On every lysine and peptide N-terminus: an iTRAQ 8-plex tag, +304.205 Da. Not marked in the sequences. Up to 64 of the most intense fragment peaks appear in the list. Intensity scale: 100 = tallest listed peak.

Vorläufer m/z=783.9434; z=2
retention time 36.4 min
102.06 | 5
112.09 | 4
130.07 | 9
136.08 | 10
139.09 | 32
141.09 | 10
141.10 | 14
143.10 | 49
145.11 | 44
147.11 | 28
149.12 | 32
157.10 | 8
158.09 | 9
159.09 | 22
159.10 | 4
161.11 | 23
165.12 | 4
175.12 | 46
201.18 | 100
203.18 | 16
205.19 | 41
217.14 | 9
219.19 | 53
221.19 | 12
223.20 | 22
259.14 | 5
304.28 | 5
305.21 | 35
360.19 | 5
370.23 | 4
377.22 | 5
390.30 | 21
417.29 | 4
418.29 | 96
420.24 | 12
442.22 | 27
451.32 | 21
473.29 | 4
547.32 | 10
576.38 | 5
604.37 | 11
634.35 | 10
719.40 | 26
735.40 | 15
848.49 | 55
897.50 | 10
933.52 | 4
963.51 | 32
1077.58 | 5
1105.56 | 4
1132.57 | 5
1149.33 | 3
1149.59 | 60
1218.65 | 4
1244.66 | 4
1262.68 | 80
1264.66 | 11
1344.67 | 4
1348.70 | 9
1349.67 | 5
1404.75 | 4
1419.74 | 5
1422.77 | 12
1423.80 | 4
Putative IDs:
- LWDLTSGLTTR 99%
PTMs: only the fixed ones
Calculated monoisotopic mass: 1565.8720 Da
Protein match: Small ribosomal subunit protein RACK1 (A0A3Q1ETR9)
Position in protein: 89-99
Measured neutral mass: 1565.872 Da
Annotated peaks: 112.09 is immonium R-NH3; 158.09 is y1-NH3; 159.09 is immonium W; 175.12 is y1; 259.14 is y2-NH3; 305.21 is cleaved tag; 360.19 is y3-NH3; 377.22 is y3; 390.30 is a1; 418.29 is b1; 547.32 is y5; 576.38 is a2; 604.37 is b2; 634.35 is y6; 719.40 is b3; 735.40 is y7; 848.49 is y8; 963.51 is y9; 1077.58 is b7; 1132.57 is y10-NH3; 1149.59 is y10

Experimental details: Sample organism: Acanthochromis polyacanthus. Sample details: material: whole brain; time: juvenile, 5 weeks old; extract: protein, tryptic peptides, SCX fractionated; mixed channels: control and elevated CO2 (short-term, long-term, inter-generational) for sensitive and tolerant parental phenotypes. The sample was digested using trypsin. The experiment used Q Exactive HF as its mass spectrometer.